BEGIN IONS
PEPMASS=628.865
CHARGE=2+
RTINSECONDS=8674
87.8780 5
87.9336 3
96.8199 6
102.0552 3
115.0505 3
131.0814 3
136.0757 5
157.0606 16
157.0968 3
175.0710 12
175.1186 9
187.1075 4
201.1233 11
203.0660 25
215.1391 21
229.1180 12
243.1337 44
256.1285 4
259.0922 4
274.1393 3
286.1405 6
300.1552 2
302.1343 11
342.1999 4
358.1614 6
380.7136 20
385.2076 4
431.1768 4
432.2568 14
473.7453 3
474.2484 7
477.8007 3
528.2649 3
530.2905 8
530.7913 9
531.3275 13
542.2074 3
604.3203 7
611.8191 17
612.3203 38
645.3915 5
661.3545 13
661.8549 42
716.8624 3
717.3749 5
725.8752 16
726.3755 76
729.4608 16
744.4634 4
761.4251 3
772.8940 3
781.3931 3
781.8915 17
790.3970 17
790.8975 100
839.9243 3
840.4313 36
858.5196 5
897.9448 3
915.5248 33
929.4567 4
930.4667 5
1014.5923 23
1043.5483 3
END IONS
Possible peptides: {"LEVGEVVVGTVR": "99%"}
Formula: C55H97N15O18; Share of listed intensity explained: 24%; Cleavages seen: 6 of 11; Order not fixed by the main ion series: L1-E2, G4-E5, G9-V11
What each peak is:
102.0552 → immonium E
175.1186 → y1
215.1391 → a2
243.1337 → b2
286.1405 → int(EVG)
342.1999 → b3
385.2076 → int(VGEV)
432.2568 → y4
528.2649 → b5
531.3275 → y5
729.4608 → y7
915.5248 → y9
1014.5923 → y10

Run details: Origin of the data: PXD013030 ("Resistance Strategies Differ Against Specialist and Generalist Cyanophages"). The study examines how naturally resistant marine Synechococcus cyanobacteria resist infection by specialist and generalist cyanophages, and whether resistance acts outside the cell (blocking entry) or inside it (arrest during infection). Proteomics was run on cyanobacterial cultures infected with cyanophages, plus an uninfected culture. Sample details: organism: Synechococcus; treatment: uninfected. The proteins had been digested by trypsin. Run on Q Exactive, fragmented with HCD.